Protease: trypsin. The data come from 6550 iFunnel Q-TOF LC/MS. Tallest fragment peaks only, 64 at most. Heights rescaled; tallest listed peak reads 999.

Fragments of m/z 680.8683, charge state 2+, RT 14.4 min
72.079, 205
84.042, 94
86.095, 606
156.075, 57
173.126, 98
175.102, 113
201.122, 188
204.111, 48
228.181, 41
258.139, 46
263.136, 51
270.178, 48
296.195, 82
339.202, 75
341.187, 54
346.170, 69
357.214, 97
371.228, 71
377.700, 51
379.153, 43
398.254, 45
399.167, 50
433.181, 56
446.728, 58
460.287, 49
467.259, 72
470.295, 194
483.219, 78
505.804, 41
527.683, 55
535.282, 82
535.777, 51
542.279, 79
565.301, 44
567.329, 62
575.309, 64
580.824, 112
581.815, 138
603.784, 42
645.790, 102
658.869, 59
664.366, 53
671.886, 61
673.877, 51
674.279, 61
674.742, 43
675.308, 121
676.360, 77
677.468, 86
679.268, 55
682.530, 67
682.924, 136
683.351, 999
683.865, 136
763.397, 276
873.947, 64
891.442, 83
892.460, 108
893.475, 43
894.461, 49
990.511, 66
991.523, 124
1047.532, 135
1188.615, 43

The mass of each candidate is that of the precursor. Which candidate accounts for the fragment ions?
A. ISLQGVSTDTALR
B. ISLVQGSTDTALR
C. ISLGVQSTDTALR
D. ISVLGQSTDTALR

C

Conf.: secure
Marked peaks:
460.287: y4+
575.309: y5+
676.360: y6+
763.397: y7+
891.442: y8+
990.511: y9+
1047.532: y10+
580.824: y11++
201.122: b2+
371.228: b4+
470.295: b5+
296.195: b3-H2O+
173.126: a2+
270.178: int LGV
357.214: int SLGV
72.079: imm. V
86.095: imm. L/I